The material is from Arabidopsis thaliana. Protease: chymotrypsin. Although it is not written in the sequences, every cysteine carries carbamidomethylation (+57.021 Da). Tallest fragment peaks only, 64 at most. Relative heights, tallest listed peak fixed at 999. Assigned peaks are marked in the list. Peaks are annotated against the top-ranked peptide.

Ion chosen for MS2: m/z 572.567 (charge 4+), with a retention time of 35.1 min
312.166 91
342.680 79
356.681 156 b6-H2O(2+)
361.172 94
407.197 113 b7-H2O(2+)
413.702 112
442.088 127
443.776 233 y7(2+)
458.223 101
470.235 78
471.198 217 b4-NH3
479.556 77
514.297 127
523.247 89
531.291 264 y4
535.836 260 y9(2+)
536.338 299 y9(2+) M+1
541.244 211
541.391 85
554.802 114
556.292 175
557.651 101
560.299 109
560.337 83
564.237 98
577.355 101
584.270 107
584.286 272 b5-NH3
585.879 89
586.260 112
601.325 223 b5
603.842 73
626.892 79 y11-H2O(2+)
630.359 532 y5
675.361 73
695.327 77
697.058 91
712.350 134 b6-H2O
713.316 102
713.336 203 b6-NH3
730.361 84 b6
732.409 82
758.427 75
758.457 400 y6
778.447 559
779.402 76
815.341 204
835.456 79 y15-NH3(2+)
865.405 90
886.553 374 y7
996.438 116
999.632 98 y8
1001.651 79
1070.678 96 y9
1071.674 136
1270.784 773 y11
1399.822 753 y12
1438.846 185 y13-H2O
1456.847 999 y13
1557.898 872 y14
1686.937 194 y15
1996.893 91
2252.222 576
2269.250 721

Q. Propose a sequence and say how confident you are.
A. QAKCLETGETVAIKKVLQDR
Match probability: 0.99
Alternatives: none

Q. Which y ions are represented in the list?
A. y4, y5, y6, y7, y8, y9, y11, y12, y13, y14 and y15.

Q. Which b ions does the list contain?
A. b5 and b6.

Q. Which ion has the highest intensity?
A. The ion observed at m/z 1456.847 is y13. It represents the last 13 residues (GETVAIKKVLQDR), charge 1+.

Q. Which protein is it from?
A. Shaggy-related protein kinase eta (ASK7, Q39011), residues 56 to 75; number of other genes with the same peptide: 7.